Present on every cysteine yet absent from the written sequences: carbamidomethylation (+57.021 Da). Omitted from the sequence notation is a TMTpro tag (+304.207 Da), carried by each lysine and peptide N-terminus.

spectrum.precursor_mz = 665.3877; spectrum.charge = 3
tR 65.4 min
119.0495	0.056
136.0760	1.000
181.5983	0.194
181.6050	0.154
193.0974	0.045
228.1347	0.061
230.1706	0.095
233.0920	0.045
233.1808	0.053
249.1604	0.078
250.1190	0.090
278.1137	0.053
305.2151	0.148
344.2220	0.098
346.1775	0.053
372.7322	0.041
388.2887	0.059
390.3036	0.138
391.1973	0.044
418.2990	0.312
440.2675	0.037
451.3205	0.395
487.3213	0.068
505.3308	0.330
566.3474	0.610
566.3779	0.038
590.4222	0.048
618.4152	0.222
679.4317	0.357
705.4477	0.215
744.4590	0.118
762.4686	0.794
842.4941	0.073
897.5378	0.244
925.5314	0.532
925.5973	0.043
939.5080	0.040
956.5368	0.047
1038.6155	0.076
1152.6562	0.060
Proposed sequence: ISLSGYINYLDK (99%)
Modifications: only the fixed ones | Theoretical neutral mass: 1993.1381 Da | Explained intensity: 85% | Bond coverage: 11 of 11 | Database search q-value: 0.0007 | Protein: WD repeat-containing protein 1 (Wdr1, O88342) | Position in protein: 295-306 | Protein's organism: Mus musculus | Specificity: one end was not made by the enzyme | Residues the ladder does not order: none
Annotated peaks:
136.0760 Y immonium
228.1347 int(IN)
250.1190 int(NY-CO)
278.1137 int(NY)
305.2151 intact tag
390.3036 a1+
391.1973 int(YIN)
418.2990 b1+
451.3205 y1+
487.3213 b2-H2O+
505.3308 b2+
566.3474 y2+
590.4222 a3+
618.4152 b3+
679.4317 y3+
705.4477 b4+
744.4590 b5-H2O+
762.4686 b5+
842.4941 y4+
897.5378 a6+
925.5314 b6+
939.5080 y5-NH3+
956.5368 y5+
1038.6155 b7+
1152.6562 b8+

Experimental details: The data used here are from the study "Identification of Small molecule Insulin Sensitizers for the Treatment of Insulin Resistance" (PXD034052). Sample source (organism): Mus musculus. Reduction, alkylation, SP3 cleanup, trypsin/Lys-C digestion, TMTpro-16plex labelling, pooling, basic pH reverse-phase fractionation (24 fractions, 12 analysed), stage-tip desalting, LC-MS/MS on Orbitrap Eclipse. Sample details: multiplex: pooled TMTpro-16plex channels of mixed experimental conditions. For digestion, trypsin was used. Instrument: Orbitrap Eclipse (fragmentation by HCD).